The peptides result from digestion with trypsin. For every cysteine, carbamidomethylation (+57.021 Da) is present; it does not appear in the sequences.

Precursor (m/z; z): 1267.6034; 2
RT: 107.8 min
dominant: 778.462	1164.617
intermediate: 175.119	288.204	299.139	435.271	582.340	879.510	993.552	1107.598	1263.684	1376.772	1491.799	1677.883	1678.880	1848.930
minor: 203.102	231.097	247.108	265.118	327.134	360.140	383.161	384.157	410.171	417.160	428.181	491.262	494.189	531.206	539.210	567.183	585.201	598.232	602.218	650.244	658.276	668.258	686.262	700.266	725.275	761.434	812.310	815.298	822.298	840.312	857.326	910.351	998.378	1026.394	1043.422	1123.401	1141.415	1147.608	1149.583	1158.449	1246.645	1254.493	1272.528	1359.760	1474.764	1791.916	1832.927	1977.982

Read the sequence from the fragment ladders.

The precursor ion at m/z 1267.6034 carries charge 2+, so its neutral mass is 2533.192 Da.

y ladder from the C-terminus, baseline water + proton = 19.018:
y1 175.119: +156.101 = R
y2 288.204: +113.085 = L/I
y3 435.271: +147.067 = F
y4 582.340: +147.069 = F
y6 778.462: +196.122 = a gap, perhaps P + V
y7 879.510: +101.048 = T
y8 993.552: +114.042 = N
y9 1107.598: +114.046 = N
y10 1164.617: +57.019 = G
y11 1263.684: +99.067 = V
y12 1376.772: +113.088 = L/I
y13 1491.799: +115.027 = D
y14 1677.883: +186.084 = W
y15 1791.916: +114.033 = N
y16 1848.930: +57.014 = G
y17 1977.982: +129.052 = E
Whole peptide (MH+) minus the last y ion: 556.22 = a stretch of undetermined residues

b ladder, starting at 1.007 for a proton, read from the N-terminus:
b2 327.134: +326.127 = maybe Y + Y
b3 428.181: +101.047 = T
b5 686.262: +258.081 = maybe E + E
b7 857.326: +171.064 = a gap, perhaps G + N
b9 1158.449: +301.123 = a gap, perhaps D + W

b 428.181 plus y 1977.982 differs from the neutral mass plus two protons by 129.04 = E

Combined: <326.127>TEEGNWDLVGNNT<196.122>FFLR. These steps give only the mass of each gap. Read L as L or I.

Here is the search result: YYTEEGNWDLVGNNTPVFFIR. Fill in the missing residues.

Gap 326.127 -> YY (326.127)
Gap 196.122 -> PV (196.121)
Calculated mass 2533.191 Da; observed 2533.192 Da.

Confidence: near certain
Assignments: 175.12: y1; 288.20: y2; 435.27: y3; 582.34: y4; 778.46: y6; 879.51: y7; 993.55: y8; 1107.60: y9; 1164.62: y10; 1263.68: y11; 1376.77: y12; 1491.80: y13; 1677.88: y14; 1791.92: y15; 1848.93: y16; 1977.98: y17; 327.13: b2; 428.18: b3; 686.26: b5; 857.33: b7; 1158.45: b9; 761.43: y6-NH3; 1474.76: y13-NH3; 410.17: b3-H2O; 539.21: b4-H2O; 668.26: b5-H2O; 725.28: b6-H2O; 840.31: b7-NH3; 1026.39: b8-NH3; 1141.42: b9-NH3; 1254.49: b10-NH3; 299.14: a2; 658.28: a5; 203.10: internal-TE-CO; 231.10: internal-TE; 247.11: internal-YT-H2O; 265.12: internal-YT; 360.14: internal-TEE; 417.16: internal-TEEG; 491.26: internal-PVFF; 1678.88: y14 M+1